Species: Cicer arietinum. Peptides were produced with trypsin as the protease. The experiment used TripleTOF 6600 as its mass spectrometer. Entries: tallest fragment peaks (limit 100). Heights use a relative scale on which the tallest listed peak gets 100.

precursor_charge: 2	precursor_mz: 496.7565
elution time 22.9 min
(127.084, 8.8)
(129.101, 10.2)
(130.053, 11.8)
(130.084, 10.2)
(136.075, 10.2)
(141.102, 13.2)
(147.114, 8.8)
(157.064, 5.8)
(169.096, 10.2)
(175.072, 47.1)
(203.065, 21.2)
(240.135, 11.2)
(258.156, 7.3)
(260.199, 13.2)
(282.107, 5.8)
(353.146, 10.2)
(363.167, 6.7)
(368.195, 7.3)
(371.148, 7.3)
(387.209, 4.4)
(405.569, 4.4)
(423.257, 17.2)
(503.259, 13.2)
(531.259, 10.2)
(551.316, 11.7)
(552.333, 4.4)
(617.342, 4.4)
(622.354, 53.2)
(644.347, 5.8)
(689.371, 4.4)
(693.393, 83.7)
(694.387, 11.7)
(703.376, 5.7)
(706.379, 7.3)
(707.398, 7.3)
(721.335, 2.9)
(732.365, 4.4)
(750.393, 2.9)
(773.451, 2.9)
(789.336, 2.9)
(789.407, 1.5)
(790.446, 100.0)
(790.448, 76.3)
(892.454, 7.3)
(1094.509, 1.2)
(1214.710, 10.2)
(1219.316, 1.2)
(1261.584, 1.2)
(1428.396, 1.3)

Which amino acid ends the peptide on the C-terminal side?
Residue: lysine (K).

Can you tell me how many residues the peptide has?
Residue count: 9.

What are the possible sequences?
DSPAAQYLK
Est. probability: 99%

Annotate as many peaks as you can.
129.101 (y1-H2O+), 130.084 (y1-NH3+), 136.075 (immonium Y), 141.102 (internal-PA-CO), 147.114 (y1+), 169.096 (internal-PA), 175.072 (a2+), 203.065 (b2+), 240.135 (internal-PAA), 260.199 (y2+), 282.107 (b3-H2O+), 353.146 (b4-H2O+), 363.167 (internal-AQY), 368.195 (internal-PAAQ), 387.209 (y7-NH3++), 423.257 (y3+), 531.259 (internal-PAAQY), 551.316 (y4+), 622.354 (y5+), 693.393 (y6+), 790.446 (y7+)

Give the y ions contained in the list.
y1, y2, y3, y4, y5, y6 and y7.

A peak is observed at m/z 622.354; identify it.
The peak at m/z 622.354 is y5+: the last 5 residues (AQYLK), charge 1+.